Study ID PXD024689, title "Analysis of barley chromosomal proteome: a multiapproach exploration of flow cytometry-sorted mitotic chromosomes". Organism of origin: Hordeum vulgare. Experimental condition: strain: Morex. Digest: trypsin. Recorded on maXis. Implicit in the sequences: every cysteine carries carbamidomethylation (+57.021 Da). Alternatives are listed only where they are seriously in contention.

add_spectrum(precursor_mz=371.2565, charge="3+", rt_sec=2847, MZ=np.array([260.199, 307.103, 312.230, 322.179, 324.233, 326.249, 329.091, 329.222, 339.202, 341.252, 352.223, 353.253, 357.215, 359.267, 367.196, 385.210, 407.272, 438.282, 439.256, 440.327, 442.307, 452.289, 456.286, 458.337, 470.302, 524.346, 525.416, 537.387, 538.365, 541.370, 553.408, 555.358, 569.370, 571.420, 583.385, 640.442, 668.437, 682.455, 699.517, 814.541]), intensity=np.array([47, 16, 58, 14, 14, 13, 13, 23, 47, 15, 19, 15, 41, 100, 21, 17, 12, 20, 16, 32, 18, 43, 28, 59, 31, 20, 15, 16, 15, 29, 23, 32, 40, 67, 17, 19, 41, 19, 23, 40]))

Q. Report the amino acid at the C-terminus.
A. Lysine, i.e. K.

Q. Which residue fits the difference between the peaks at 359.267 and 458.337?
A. The peaks are 99.070 apart, matching valine (V) with residue mass 99.068.

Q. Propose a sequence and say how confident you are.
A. ALLDKLVVLK
How sure: secure

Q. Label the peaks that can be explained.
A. 260.199 y_2; 312.230 int LVV; 357.215 int LDK; 359.267 y_3; 440.327 y_4-H2O; 456.286 int DKLV; 458.337 y_4; 470.302 int LLDK; 571.420 y_5; 699.517 y_6; 814.541 y_7

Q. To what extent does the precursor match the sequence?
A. Taking 371.2532 as the calculated m/z, the error equals +9.0 ppm.

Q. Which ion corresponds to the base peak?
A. The ion y_3 accounts for m/z 359.267: the last 3 residues (VLK), charge 1+.

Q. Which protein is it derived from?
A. UTP--glucose-1-phosphate uridylyltransferase (Q43772), residues 79 to 88.

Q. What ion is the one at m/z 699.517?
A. Identity of m/z 699.517: y_6 - the last 6 residues (KLVVLK), charge 1+.